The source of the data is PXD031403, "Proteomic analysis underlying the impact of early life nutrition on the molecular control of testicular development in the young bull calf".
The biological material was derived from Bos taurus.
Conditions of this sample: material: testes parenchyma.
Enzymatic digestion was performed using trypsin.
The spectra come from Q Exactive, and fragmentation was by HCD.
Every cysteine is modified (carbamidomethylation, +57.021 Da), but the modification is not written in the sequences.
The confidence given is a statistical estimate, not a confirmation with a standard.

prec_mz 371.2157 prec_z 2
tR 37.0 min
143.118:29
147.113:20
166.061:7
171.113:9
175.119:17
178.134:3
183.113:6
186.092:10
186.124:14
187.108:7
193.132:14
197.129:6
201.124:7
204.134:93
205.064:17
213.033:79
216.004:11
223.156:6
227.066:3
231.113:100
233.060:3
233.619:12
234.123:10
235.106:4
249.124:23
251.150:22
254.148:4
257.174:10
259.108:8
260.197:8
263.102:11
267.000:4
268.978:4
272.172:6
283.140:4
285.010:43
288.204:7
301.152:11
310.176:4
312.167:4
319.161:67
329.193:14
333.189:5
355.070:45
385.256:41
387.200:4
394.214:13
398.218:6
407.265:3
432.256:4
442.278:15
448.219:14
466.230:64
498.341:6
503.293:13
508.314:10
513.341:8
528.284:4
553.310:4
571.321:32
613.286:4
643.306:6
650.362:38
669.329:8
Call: GIELGPR
Est. probability: 90%
Could also be: -
Modified residues: none; Calculated monoisotopic mass: 740.4181 Da; Mass error: -1.7 ppm; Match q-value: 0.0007; Protein: Uncharacterized protein MGC140080 (MGC140080, Q1LZH4); Position in protein: 27-33; Measured neutral mass: 740.417 Da; Residues the ladder does not order: G1-I2
What each peak is: 143.118 -> a(2)+ | 171.113 -> b(2)+ | 175.119 -> y(1)+ | 272.172 -> y(2)+ | 312.167 -> y(3)-NH3+ | 329.193 -> y(3)+ | 442.278 -> y(4)+ | 553.310 -> y(5)-H2O+ | 571.321 -> y(5)+